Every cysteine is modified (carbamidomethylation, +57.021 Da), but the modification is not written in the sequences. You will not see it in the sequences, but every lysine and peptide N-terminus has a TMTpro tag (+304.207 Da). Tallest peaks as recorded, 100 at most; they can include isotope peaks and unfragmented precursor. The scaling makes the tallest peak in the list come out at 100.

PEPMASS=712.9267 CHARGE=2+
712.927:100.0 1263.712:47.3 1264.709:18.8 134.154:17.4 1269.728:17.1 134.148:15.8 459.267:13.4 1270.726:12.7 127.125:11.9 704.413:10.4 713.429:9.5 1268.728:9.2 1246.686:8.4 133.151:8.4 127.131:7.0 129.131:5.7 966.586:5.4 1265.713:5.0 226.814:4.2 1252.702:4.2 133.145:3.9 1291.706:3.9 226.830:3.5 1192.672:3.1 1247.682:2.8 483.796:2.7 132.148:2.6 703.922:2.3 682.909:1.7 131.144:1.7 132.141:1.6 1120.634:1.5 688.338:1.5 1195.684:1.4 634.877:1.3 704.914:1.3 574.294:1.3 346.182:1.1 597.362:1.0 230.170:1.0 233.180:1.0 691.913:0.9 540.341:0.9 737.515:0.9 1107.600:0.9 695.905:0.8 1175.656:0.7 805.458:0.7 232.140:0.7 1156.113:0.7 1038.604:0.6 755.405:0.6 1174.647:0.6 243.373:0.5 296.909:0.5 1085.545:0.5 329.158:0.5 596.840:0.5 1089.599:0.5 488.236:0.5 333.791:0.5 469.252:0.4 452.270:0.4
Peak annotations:
y2 +GR: 232.140
y3 +N: 346.182
y4 +I: 459.267
y5 +D: 574.294
y6 +N: 688.338
b1 +K: 737.515
b3 +ND: 966.586
b4++ +I: 540.341
b5++ +N: 597.362
y3-NH3: 329.158
precursor-H2O++: 703.922
precursor-NH3++: 704.413
precursor++: 712.927
tag reporter: 127.125
tag reporter: 127.131
tag reporter: 129.131
tag reporter: 131.144
tag reporter: 132.141
tag reporter: 132.148
tag reporter: 133.145
tag reporter: 133.151
tag reporter: 134.148
tag reporter: 134.154
precursor-NH3++ isotope: 704.914
precursor++ isotope: 713.429
ID: KNDINGR (very high)
Modified residues: only the fixed ones; Theoretical neutral mass: 1423.8393 Da; Error: -0.3 ppm; Backbone bonds with an ion: 5 of 6; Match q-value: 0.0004; Observed mass: 1423.839 Da; Order taken from the database: G6-R7

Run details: The sample is from Bdellovibrio bacteriovorus HD100. Recorded for this sample: strain: HD100 and K-12 MG1655; material: cell pellet; genotype: wild type; medium: Ca/HEPES buffer. The proteins underwent trypsin digestion. Instrument | Orbitrap Fusion Lumos.